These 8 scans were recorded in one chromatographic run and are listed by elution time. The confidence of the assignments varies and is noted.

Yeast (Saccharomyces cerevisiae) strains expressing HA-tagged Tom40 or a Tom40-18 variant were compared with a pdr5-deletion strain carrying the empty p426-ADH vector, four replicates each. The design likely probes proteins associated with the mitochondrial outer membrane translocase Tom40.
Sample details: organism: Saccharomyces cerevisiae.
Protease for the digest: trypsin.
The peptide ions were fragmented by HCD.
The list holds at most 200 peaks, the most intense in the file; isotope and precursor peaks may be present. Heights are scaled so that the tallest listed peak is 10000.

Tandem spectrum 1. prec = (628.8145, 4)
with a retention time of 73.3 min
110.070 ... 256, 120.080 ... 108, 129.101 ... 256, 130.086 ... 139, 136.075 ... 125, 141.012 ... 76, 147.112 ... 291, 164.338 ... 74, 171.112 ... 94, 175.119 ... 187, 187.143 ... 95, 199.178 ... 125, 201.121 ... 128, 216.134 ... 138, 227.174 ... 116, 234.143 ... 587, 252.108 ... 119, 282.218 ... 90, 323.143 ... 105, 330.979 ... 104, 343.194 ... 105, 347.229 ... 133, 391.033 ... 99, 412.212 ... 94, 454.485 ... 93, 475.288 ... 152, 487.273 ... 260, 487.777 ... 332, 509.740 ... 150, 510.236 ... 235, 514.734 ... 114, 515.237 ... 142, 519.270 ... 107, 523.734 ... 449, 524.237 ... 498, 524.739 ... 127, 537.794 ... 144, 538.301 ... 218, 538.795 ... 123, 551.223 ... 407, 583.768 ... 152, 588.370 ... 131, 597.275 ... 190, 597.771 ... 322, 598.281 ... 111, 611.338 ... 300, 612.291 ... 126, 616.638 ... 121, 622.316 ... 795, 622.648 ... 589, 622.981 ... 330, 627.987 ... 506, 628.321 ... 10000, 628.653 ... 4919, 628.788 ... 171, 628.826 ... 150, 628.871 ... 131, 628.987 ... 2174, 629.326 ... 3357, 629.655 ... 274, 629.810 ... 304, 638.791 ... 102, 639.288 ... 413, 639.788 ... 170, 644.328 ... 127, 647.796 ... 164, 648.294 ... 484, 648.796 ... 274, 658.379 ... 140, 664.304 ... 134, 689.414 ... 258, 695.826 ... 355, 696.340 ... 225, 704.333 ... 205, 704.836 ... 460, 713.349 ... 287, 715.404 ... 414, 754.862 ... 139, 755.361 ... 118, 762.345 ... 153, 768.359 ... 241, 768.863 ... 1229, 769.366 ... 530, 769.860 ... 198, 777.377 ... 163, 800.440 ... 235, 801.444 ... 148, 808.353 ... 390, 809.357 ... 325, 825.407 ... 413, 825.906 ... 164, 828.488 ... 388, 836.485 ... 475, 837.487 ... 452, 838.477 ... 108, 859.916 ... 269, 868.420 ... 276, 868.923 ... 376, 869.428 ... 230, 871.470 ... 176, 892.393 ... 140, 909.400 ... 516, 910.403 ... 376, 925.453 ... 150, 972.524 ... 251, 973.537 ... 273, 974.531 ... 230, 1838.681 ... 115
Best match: HNAPVNEVVIHPNQGELISC[+71.0371]DR, probability 0.90
Identified fragments:
mz,ion
551.223,y4
868.923,b16 2+ 13C
868.420,b16 2+
859.916,b16-NH3 2+
110.070,imm(H)
972.524,b18-H2O 2+
768.359,y13-NH3 2+
869.428,b16 2+ 13C2
175.119,y1
777.377,y6
762.345,b7
664.304,y5
252.108,b2
519.270,b5
323.143,b3

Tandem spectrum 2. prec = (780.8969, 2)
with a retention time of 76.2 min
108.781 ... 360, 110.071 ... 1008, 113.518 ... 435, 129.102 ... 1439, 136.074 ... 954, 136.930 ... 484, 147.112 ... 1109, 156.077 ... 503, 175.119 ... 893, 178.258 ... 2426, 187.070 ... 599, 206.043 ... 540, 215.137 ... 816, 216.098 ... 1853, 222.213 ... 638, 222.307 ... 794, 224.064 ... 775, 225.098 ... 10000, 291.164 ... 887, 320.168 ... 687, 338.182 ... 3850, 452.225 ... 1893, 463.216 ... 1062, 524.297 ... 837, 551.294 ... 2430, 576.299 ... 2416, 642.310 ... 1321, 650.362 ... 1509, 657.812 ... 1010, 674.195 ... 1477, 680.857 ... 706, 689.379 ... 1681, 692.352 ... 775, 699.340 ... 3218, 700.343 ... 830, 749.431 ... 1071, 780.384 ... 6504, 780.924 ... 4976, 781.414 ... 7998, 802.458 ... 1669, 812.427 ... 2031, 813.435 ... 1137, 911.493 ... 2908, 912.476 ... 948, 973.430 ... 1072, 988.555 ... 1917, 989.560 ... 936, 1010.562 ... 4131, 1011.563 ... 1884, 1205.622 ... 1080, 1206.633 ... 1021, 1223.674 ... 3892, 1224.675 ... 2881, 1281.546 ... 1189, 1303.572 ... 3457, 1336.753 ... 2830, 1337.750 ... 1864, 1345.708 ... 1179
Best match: SQNDQSVLILNDSK, probability 0.99
Formula: C64H109N19O26
Identified fragments:
mz,ion
576.299,y5
988.555,y9
216.098,b2
689.379,y6
802.458,y7
129.102,y1-H2O
1345.708,y12
147.112,y1
463.216,y4
989.560,y9 13C

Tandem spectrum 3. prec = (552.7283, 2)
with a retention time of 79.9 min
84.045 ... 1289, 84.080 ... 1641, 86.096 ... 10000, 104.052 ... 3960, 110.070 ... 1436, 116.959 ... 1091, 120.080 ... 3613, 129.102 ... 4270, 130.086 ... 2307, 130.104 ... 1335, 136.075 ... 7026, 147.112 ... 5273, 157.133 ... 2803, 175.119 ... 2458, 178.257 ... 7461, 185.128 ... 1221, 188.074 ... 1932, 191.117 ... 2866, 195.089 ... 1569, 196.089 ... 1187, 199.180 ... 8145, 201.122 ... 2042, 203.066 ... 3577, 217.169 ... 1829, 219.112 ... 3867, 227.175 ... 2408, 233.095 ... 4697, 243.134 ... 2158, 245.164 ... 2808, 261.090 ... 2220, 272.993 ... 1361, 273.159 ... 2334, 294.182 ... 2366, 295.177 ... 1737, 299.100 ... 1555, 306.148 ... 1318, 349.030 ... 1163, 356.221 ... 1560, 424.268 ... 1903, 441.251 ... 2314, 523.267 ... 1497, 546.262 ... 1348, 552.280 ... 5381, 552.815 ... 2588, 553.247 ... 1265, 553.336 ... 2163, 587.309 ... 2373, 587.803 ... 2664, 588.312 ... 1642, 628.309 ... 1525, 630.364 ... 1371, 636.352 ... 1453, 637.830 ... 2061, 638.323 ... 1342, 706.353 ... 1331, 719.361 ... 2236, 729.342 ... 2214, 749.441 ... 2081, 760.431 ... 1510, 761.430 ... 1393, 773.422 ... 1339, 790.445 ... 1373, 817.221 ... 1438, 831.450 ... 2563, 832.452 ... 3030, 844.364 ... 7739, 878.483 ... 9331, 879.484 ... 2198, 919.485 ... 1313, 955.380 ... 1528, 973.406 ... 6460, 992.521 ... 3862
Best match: MEDNC[+71.0371]FFK, probability 0.90
Identified fragments:
mz,ion
844.364,y6
973.406,y7
147.112,y1
233.095,a2
129.102,y1-H2O
104.052,imm(M)
120.080,imm(F)
294.182,y2
441.251,y3
130.086,y1-NH3
261.090,b2
729.342,y5
84.080,imm(K-NH3)
955.380,y7-H2O
84.045,imm(E-H2O)

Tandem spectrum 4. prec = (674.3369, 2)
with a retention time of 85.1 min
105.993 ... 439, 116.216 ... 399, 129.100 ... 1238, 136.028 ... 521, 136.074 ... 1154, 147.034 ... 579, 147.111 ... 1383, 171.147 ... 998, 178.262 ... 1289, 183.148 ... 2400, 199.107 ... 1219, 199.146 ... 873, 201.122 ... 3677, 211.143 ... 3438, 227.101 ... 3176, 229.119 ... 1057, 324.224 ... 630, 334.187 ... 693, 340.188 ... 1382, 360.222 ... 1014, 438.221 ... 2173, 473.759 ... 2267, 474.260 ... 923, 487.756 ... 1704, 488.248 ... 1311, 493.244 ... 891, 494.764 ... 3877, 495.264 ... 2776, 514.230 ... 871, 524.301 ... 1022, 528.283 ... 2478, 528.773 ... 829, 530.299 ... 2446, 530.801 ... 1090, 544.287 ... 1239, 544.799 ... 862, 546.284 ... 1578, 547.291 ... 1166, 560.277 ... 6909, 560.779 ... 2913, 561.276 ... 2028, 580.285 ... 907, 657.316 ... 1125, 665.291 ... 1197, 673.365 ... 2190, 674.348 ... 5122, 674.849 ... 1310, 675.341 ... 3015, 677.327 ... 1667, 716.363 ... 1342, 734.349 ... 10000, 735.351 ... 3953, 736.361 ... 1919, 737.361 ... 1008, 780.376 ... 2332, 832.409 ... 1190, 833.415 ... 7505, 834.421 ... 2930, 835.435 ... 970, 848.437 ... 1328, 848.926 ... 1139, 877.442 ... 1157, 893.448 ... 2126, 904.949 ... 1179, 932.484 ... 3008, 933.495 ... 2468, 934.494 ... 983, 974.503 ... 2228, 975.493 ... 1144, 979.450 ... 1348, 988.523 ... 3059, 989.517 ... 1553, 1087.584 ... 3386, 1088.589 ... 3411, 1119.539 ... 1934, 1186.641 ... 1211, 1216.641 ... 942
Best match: DLPELC[+71.0371]IAQM[+15.9949]K, probability 0.90
Identified fragments:
mz,ion
560.277,y9 2+
201.122,a2
560.779,y9 2+ 13C
780.376,y6
893.448,y7
561.276,y9 2+ 13C2
1119.539,y9
147.111,y1
129.100,y1-H2O
229.119,b2
493.244,y4

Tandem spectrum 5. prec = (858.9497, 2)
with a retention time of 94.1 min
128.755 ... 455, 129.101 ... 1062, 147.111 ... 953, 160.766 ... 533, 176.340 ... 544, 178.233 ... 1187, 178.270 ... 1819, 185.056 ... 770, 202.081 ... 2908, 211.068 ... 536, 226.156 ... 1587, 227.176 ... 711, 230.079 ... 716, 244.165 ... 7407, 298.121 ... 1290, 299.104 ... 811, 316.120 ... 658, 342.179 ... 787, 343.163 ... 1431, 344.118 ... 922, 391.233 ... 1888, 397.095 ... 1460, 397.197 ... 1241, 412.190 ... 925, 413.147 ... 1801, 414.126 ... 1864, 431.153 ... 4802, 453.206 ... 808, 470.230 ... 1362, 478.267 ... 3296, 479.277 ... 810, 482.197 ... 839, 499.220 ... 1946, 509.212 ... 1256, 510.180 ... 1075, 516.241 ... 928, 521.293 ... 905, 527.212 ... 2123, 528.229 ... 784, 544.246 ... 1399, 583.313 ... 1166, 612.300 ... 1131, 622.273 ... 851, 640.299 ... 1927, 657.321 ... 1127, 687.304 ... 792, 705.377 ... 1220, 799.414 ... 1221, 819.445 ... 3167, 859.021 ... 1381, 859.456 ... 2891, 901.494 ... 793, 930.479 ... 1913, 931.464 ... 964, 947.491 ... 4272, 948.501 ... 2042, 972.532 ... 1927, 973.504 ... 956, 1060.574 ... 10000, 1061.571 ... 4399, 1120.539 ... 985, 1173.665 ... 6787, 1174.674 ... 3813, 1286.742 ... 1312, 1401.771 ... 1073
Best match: SNNDLLLQNNISFPK, probability 0.99
Formula: C75H121N21O25
Identified fragments:
mz,ion
1060.574,y9
244.165,y2
1173.665,y10
431.153,b4
1061.571,y9 13C
947.491,y8
1174.674,y10 13C
478.267,y4
819.445,y7
202.081,b2
527.212,b5-NH3
948.501,y8 13C
640.299,b6-NH3
930.479,y8-NH3
391.233,y3
414.126,b4-NH3
413.147,b4-H2O
226.156,y2-H2O
343.163,internal-NDL
544.246,b5
1286.742,y11
657.321,b6
1401.771,y12
129.101,y1-H2O
147.111,y1
516.241,a5
344.118,internal-NND
299.104,b3-NH3
342.179,internal-NNI
185.056,b2-NH3
230.079,internal-ND
227.176,internal-LL
316.120,b3

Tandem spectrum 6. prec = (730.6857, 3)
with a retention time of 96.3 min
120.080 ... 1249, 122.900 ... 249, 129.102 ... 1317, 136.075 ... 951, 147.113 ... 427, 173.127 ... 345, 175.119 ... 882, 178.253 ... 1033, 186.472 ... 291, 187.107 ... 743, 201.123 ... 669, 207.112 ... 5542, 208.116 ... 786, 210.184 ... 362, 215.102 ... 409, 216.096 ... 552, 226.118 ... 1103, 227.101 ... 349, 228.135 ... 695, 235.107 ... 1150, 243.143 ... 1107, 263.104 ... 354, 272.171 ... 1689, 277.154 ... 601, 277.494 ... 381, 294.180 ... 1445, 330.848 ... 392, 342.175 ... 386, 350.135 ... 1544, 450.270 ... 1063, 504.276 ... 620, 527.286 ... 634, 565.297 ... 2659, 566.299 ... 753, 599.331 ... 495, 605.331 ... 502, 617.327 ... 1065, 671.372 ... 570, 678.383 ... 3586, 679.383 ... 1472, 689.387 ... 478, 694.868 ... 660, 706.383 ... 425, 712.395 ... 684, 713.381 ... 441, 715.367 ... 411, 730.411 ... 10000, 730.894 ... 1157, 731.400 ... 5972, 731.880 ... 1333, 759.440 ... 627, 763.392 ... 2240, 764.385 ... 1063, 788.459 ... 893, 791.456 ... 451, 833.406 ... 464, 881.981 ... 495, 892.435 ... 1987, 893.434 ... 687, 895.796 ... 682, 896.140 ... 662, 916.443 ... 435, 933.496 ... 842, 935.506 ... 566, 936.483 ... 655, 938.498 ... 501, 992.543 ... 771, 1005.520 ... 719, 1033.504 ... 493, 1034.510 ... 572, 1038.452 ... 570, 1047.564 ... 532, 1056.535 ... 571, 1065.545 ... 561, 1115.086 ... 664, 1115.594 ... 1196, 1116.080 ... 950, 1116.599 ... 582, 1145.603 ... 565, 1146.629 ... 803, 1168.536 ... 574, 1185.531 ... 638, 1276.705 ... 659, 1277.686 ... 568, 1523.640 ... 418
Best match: IYLC[+71.0371]DSGSQFLEGTTDITR, probability 0.90
Identified fragments:
mz,ion
763.392,y7
892.435,y8
120.080,imm(F)
136.075,imm(Y)
175.119,y1
1005.520,y9
893.434,y8 13C
1185.531,b10
504.276,y4
277.154,b2
1038.452,b9
605.331,y5
706.383,y6

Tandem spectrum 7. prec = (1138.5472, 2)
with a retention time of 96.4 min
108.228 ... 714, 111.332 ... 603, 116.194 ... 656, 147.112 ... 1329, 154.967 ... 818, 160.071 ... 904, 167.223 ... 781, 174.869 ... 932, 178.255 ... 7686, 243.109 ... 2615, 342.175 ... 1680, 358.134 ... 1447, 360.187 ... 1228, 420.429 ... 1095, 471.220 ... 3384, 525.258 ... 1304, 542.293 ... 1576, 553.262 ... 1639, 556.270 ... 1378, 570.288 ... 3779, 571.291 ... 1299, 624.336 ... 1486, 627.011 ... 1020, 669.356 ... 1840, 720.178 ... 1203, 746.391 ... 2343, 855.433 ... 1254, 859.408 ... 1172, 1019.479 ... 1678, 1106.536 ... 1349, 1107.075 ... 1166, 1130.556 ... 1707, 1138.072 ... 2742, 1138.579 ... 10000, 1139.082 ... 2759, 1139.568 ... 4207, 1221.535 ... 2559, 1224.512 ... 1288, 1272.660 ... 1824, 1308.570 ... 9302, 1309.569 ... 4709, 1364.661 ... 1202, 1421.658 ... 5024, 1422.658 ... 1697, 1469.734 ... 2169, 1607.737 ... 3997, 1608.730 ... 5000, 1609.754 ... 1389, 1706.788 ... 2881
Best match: LDNQVVWISSDSGENWEAVK, probability 0.90
Formula: C100H150N26O35
Identified fragments:
mz,ion
1308.570,y12
1421.658,y13
1608.730,y14 13C
1309.569,y12 13C
1607.737,y14
570.288,b5
471.220,b4
1706.788,y15
243.109,internal-NQ
1221.535,y11
746.391,y6
669.356,b6
1422.658,y13 13C
342.175,internal-NQV
1019.479,y9
553.262,b5-NH3
542.293,a5
358.134,internal-DNQ
147.112,y1
571.291,b5 13C
855.433,b7

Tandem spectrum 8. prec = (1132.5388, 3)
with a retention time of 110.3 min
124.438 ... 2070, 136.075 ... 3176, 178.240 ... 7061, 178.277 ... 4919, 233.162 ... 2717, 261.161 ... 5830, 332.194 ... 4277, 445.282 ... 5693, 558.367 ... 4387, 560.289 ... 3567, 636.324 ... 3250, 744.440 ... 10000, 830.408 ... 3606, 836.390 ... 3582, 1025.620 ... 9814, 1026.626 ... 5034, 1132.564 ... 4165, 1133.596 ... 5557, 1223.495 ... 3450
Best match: IFVFEFSMPSDTSGSAYNQDM(ox)PAIWLLNAK, probability 0.35; IFVFEFSM(ox)PSDTSGSAYNQDMPAIWLLNAK, probability 0.25
Identified fragments for the first candidate:
mz,ion
744.440,y6
1025.620,y9
261.161,b2
445.282,y4
1026.626,y9 13C
558.367,y5
332.194,y3
136.075,imm(Y)
233.162,a2